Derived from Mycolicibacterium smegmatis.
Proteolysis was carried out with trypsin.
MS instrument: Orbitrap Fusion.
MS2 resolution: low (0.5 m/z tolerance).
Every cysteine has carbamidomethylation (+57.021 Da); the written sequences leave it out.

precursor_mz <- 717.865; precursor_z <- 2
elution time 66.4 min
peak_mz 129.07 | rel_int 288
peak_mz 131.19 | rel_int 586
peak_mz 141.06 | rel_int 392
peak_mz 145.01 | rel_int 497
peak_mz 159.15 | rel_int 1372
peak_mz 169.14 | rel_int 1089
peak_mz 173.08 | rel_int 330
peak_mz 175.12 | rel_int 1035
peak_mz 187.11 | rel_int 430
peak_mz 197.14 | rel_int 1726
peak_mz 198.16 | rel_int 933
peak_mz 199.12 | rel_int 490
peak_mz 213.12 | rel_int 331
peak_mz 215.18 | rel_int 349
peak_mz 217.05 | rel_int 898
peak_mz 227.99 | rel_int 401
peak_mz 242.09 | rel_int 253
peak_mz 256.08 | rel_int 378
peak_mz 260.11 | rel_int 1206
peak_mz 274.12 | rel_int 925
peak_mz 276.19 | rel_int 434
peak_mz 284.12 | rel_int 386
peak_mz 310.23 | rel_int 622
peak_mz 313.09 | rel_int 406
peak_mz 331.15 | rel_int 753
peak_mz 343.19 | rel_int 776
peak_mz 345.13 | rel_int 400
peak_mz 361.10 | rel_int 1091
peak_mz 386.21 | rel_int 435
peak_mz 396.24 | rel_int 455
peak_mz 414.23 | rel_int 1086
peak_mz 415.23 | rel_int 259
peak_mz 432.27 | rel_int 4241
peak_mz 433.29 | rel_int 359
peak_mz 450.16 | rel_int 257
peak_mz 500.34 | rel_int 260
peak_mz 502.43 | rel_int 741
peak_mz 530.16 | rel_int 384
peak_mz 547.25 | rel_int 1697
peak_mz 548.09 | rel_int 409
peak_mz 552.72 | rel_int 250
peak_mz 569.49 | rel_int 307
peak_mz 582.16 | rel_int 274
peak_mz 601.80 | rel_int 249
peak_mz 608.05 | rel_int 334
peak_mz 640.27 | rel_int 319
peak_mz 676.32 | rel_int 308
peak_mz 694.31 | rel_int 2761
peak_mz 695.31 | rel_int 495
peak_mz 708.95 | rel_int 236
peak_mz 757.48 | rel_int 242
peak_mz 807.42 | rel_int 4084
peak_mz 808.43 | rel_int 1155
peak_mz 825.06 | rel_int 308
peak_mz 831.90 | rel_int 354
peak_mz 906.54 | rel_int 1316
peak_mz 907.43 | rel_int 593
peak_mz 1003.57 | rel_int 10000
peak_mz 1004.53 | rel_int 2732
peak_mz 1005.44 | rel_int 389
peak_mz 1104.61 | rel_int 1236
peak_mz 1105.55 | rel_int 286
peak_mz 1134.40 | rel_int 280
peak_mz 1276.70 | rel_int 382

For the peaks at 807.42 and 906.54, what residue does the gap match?
Taking the difference yields 99.12, in agreement with valine (V), residue mass 99.07.

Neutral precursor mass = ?
Subtract 1.00728 from the m/z and multiply the result by 2: 1433.715 Da.

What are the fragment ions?
m/z 1003.57: y9
m/z 432.27: y4
m/z 807.42: y7
m/z 694.31: y6
m/z 1004.53: y9 isotope
m/z 547.25: y5
m/z 159.15: b2
m/z 906.54: y8
m/z 1104.61: y10
m/z 808.43: y7 isotope
m/z 414.23: y4-H2O or b5-H2O
m/z 175.12: y1
m/z 331.15: b4
m/z 907.43: y8 isotope
m/z 131.19: a2
m/z 695.31: y6 isotope
m/z 548.09: y5 isotope
m/z 313.09: b4-H2O
m/z 345.13: y3
m/z 141.06: b2-H2O
m/z 1276.70: y12
m/z 433.29: y4 isotope
m/z 676.32: y6-H2O
m/z 1105.55: y10 isotope
m/z 708.95: precursor-H2O++

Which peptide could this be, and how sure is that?
ASGDTPVLFDSGIR (confidence 99%)

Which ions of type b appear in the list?
b2 and b4.

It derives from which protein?
L-lactate 2-monooxygenase (MSMEI_3870, I7FNP4), residues 312 to 325.